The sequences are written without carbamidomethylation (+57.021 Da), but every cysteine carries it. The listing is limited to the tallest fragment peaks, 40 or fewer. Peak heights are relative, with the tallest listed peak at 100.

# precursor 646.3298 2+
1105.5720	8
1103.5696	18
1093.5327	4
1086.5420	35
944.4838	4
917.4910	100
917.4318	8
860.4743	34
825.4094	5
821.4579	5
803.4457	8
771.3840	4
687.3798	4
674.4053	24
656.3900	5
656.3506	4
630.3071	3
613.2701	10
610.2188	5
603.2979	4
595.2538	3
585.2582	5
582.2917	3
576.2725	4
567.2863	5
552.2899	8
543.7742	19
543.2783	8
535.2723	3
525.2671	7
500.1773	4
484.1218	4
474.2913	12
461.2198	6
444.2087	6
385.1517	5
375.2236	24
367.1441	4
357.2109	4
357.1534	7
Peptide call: STWGGESLVLDK, near certain
Mass error: -0.4 ppm
Explained intensity: 73%
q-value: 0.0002
Order taken from the database: S1-T2, S7-L8, L10-K12
Ions assigned: 357.15 (b3-H2O) | 357.21 (y3-H2O) | 375.22 (y3) | 474.29 (y4) | 543.28 (y10-H2O++) | 543.77 (y10-NH3++) | 552.29 (y10++) | 656.39 (y6-H2O) | 674.41 (y6) | 803.45 (y7) | 860.47 (y8) | 917.43 (b9) | 917.49 (y9) | 1086.54 (y10-NH3) | 1103.57 (y10)

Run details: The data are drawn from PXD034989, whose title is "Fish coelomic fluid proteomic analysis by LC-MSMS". Proteolysis was carried out with trypsin. Mass spectrometer: timsTOF Pro.